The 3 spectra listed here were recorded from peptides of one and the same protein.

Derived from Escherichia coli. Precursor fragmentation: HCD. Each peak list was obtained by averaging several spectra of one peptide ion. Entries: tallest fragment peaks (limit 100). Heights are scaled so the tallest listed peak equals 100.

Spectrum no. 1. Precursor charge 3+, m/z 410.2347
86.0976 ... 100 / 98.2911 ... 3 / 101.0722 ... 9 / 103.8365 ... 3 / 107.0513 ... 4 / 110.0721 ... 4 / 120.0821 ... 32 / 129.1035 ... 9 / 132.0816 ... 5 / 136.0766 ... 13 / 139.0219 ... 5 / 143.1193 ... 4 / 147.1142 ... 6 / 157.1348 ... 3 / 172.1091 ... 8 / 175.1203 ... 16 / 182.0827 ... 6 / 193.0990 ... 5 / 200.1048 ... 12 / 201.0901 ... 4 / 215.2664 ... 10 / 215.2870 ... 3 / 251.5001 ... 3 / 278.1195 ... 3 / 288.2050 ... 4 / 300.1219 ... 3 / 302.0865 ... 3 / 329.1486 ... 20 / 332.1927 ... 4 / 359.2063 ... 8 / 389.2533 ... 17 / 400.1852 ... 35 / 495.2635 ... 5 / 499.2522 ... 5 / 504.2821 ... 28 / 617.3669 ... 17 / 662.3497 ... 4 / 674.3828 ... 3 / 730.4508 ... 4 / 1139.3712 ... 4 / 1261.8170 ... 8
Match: (+57.02)-AAEAVIIDTIR - 0.99
Peak assignments: 86.0976 (immonium L/I), 400.1852 (b4), 504.2821 (y4), 329.1486 (b3), 389.2533 (y3), 617.3669 (y5), 175.1203 (y1), 200.1048 (b2), 101.0722 (a1), 172.1091 (a2), 499.2522 (b5), 288.2050 (y2), 201.0901 (int. AE), 730.4508 (y6)

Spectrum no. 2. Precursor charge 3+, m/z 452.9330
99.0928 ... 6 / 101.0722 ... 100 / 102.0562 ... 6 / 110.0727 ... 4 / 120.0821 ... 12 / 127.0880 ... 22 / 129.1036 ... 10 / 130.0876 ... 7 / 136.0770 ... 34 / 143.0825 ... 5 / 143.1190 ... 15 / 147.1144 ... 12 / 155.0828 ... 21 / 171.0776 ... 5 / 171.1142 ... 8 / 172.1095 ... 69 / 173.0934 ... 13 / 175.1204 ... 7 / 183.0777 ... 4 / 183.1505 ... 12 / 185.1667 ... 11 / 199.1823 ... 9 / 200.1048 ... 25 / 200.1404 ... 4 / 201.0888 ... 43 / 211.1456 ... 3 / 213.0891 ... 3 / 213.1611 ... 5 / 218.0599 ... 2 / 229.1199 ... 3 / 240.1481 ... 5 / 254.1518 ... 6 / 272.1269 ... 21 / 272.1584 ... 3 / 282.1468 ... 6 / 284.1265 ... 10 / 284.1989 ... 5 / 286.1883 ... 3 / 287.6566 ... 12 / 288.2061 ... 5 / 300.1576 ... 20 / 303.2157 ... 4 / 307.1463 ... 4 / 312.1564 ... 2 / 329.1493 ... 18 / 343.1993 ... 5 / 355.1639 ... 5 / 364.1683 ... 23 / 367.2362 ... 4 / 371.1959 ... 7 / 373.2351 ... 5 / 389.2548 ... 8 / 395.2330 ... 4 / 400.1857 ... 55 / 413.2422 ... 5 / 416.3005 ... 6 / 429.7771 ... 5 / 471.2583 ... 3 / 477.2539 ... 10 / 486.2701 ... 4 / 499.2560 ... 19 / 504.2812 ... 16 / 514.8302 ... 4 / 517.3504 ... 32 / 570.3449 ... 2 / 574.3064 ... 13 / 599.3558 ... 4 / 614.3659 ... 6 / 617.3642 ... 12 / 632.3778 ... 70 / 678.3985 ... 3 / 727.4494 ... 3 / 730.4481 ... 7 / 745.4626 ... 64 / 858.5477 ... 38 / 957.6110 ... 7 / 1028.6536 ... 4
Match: (+57.02)-AAEAVIIDTIRK - 0.99
Peak assignments: 101.0722 (a1), 632.3778 (y5), 172.1095 (a2), 745.4626 (y6), 400.1857 (b4), 201.0888 (int. AE), 858.5477 (y7), 517.3504 (y4), 200.1048 (b2), 272.1269 (int. AEA), 300.1576 (int. EAV), 499.2560 (b5), 329.1493 (b3), 143.1190 (int. AV-CO), 173.0934 (int. AE-CO), 147.1144 (y1), 185.1667 (int. VI-CO), 129.1036 (y1-H2O), 171.1142 (int. AV), 130.0876 (y1-NH3), 371.1959 (int. AEAV), 957.6110 (y8), 102.0562 (immonium E), 614.3659 (y5-H2O), 416.3005 (y3), 282.1468 (int. EAV-H2O), 284.1989 (int. AVI), 429.7771 (y7²⁺), 213.1611 (int. VI), 413.2422 (int. EAVI), 373.2351 (y6²⁺), 303.2157 (y2), 183.0777 (int. AE-H2O), 486.2701 (int. DTIR), 1028.6536 (y9), 200.1404 (y3-NH3²⁺), 514.8302 (y9²⁺), 229.1199 (int. ID), 471.2583 (a5), 727.4494 (y6-H2O), 286.1883 (y2-NH3), 570.3449 (y10-H2O²⁺)

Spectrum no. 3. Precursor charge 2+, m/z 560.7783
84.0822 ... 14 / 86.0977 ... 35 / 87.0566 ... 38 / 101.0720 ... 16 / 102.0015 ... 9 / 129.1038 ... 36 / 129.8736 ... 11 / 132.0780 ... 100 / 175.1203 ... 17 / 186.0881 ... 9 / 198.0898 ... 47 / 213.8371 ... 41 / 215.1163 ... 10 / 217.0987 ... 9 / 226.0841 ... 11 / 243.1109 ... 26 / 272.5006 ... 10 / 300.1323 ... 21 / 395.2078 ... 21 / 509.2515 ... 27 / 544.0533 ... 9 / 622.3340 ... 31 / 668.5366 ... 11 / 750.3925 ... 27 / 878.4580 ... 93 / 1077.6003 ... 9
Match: (+57.02)-GQGAQLNGYR - 0.99
Peak assignments: 878.4580 (y8), 87.0566 (a1), 86.0977 (immonium L/I), 622.3340 (y5), 509.2515 (y4), 750.3925 (y6), 243.1109 (b2), 300.1323 (b3), 395.2078 (y3), 175.1203 (y1), 101.0720 (immonium Q), 226.0841 (b2-NH3), 215.1163 (a2), 186.0881 (int. QG)

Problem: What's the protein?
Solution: Nus factor SuhB (suhB, P0ADG4).

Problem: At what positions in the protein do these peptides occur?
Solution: AAEAVIIDTIR (46-56), AAEAVIIDTIRK (46-57), GQGAQLNGYR (130-139).

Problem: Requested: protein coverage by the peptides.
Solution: The peptides include 22 of the 267 residues of the protein (8%).